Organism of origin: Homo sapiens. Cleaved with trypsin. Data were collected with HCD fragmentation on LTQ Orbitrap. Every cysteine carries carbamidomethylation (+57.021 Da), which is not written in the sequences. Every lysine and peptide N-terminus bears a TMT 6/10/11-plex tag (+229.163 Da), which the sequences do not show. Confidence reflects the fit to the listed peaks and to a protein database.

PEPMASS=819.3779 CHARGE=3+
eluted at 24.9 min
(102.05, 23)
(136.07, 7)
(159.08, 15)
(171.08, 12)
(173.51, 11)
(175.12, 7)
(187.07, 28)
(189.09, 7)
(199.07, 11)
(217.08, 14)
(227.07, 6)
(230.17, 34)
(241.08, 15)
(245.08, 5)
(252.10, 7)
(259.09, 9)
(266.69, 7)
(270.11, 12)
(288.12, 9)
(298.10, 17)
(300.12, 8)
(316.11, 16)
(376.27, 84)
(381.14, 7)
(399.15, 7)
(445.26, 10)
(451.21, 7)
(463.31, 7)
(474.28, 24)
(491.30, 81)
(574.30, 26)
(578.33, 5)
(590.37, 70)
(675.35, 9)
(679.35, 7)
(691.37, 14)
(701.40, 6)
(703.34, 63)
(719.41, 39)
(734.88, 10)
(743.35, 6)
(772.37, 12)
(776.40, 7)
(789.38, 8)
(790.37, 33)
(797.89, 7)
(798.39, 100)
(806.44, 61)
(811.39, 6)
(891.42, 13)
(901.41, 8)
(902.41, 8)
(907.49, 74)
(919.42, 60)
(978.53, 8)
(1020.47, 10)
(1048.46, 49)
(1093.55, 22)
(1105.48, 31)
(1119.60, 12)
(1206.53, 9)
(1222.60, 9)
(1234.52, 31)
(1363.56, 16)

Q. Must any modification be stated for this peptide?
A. No, there is none to report.

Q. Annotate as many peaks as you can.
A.
ion	m/z
y1 +K	376.27
y2 +D	491.30
y3 +V	590.37
y4 +E	719.41
y5 +S	806.44
y6 +T	907.49
y7 +A	978.53
y8 +D	1093.55
y9 +E	1222.60
b2 +SQ	445.26
b3 +E	574.30
b4 +E	703.34
b5 +S	790.37
b6 +E	919.42
b7 +E	1048.46
b8 +G	1105.48
b9 +E	1234.52
b10 +E	1363.56
y2-NH3	474.28
y4-H2O	701.40
b5-H2O	772.37
b6-H2O	901.41
a6	891.42
a7	1020.47
a9	1206.53
internal-EG-CO	159.08
internal-TS-H2O	171.08
internal-EG	187.07
internal-TS	189.09
internal-ES-H2O	199.07
internal-ES	217.08
internal-ED-H2O	227.07
internal-EE-H2O	241.08
internal-ED	245.08
internal-EE	259.09
internal-DAT-H2O	270.11
internal-DAT	288.12
internal-EEG-H2O	298.10
internal-EEG	316.11
immonium E	102.05
intact tag	230.17
b6-H2O 13C	902.41

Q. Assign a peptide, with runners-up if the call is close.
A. SQEESEEGEEDATSEVDK, probability 0.99

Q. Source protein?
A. Secretogranin-1 (CHGB, P05060), residues 259 to 276.